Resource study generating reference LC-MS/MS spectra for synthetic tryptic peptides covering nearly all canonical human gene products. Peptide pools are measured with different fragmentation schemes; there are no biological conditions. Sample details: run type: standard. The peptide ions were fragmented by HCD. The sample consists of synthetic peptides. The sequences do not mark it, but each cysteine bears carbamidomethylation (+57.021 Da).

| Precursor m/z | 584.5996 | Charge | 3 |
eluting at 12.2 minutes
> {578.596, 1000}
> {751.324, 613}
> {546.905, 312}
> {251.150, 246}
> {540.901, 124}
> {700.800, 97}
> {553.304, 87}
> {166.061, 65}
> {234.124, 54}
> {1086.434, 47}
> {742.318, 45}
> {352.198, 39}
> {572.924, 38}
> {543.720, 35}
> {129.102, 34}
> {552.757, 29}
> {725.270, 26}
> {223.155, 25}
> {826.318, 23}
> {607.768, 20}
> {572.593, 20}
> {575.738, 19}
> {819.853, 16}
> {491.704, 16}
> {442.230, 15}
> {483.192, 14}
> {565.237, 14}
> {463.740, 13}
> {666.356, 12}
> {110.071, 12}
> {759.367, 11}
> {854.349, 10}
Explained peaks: 110.071 is immonium H | 129.102 is y1-18 | 223.155 is a2 | 251.150 is b2 | 352.198 is b3 | 463.740 is b8(2+) | 543.720 is y9(2+) | 546.905 is y14(3+) | 565.237 is y5 | 578.596 is prec-18(3+) | 607.768 is y10(2+) | 666.356 is b6 | 700.800 is y12(2+) | 725.270 is y6 | 742.318 is y13-18(2+) | 751.324 is y13(2+) | 819.853 is y14(2+) | 826.318 is y7 | 1086.434 is y9
Top hit: IHTGEKPYTCSNCGK
Estimated confidence: 99%
Next best: none found
Monoisotopic mass: 1750.7767 Da
Explained intensity: 84%